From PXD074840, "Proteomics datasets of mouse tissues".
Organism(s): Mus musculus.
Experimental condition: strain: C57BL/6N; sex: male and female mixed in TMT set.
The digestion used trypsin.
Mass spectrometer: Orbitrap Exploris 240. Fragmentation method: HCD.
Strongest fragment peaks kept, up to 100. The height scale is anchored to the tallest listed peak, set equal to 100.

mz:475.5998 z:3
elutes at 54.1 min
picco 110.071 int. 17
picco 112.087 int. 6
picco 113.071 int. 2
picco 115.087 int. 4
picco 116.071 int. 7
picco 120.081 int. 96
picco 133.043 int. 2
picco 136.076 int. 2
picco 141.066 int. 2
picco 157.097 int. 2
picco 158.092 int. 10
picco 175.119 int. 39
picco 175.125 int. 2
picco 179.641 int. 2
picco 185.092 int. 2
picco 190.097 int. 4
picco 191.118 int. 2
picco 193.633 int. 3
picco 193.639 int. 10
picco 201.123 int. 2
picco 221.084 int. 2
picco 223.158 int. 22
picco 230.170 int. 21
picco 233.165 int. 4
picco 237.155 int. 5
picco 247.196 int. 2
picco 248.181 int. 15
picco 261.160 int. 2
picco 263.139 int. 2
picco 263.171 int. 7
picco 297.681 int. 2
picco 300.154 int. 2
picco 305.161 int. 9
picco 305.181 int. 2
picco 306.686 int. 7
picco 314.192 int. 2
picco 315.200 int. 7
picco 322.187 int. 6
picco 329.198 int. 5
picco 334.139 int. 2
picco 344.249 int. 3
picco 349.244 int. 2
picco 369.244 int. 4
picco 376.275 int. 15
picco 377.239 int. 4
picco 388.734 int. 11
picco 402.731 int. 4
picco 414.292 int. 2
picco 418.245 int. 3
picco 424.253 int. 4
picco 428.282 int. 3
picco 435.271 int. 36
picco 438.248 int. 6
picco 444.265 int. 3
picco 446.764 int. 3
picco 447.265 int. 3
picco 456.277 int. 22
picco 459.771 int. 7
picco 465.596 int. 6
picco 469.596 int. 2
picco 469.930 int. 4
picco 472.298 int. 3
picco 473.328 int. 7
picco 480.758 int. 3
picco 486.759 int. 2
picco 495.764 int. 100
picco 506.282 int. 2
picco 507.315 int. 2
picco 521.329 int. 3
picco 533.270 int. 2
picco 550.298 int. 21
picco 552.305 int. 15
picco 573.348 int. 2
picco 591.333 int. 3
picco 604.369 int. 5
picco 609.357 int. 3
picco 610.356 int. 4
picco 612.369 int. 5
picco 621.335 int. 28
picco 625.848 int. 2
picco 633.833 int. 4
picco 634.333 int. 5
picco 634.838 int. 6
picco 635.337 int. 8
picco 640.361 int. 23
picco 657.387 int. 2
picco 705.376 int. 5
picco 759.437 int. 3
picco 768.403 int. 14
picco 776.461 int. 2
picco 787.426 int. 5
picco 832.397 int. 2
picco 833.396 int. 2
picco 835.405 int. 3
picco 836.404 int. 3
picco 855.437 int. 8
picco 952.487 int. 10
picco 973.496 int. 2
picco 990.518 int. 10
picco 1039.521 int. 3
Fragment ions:
- 495.764: b7++
- 120.081: immonium F
- 175.119: y1
- 435.271: y3
- 621.335: y5
- 640.361: b4-NH3
- 456.277: b2-NH3
- 550.298: y4
- 230.170: whole tag
- 552.305: b8++
- 768.403: y6
- 158.092: y1-NH3
- 193.639: b1++
- 952.487: y8
- 990.518: b7
- 305.161: y2-NH3
- 855.437: y7
- 322.187: y2
- 112.087: immonium R-NH3
- 438.248: b6++
- 329.198: b4++
- 237.155: b2++
- 787.426: b5-NH3
- 233.165: internal LF-CO
- 402.731: b5++
- 1039.521: y9
- 418.245: y3-NH3
- 657.387: b4
- 334.139: internal FAD
- 486.759: b7-H2O++
- 469.596: precursor-H2O+++
- 973.496: b7-NH3
- 300.154: internal ADL
- 533.270: y4-NH3
- 261.160: internal LF
- 157.097: internal SP-CO
- 185.092: internal SP
Putative IDs:
1. (+229.16)-RSPSFADLFR (99%)
Mods: a TMT 6/10/11-plex tag on the N-terminus | Calculated mass: 1423.7775 Da | From protein: Solute carrier family 22 member 1 (Slc22a1, O08966) | Location: 331-340 | Protein's organism: Mus musculus | Measured neutral mass: 1423.778 Da | Order not shown by the fragments: none